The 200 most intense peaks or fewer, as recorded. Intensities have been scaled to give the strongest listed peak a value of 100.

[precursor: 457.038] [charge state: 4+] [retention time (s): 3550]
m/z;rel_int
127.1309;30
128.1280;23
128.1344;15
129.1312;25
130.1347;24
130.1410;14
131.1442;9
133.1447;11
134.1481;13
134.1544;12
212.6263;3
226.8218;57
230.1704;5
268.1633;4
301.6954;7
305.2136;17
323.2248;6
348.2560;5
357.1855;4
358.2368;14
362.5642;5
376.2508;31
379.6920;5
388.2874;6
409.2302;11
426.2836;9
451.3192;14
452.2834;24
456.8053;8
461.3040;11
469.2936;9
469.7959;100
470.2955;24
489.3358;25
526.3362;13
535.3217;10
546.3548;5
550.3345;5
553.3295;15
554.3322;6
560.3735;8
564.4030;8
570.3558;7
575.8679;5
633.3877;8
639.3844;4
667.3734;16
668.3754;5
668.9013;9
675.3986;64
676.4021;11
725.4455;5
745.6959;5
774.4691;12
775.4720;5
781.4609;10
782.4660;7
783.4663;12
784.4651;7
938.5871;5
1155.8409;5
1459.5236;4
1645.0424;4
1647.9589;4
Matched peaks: 127.13: reporter | 128.13: reporter | 128.13: reporter | 129.13: reporter | 130.13: reporter | 130.14: reporter | 131.14: reporter | 133.14: reporter | 134.15: reporter | 134.15: reporter | 305.21: tag ion | 348.26: a1 | 376.25: b1 | 409.23: y3 | 469.80: y5++ | 470.30: y5++ iso1 | 489.34: b2 | 526.34: y6++ | 560.37: b3 | 575.87: y7++ | 633.39: y8++ | 668.90: y9++ | 675.40: b4 | 676.40: b4 iso1 | 725.45: y10++ | 774.47: b5 | 775.47: b5 iso1 | 938.59: y5
Top hit: [+304.2071]-AIADVLPK[+304.2071]PHR
Est. probability: 99%
Mods: a TMTpro tag on the N-terminus and a TMTpro tag on K8; Calculated monoisotopic mass: 1824.1231 Da; Backbone bonds with an ion: 7 of 10; Observed mass: 1824.123 Da; Order not shown by the fragments: P7-K8, P9-R11

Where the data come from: Digested with trypsin. Instrument used: Orbitrap Fusion Lumos.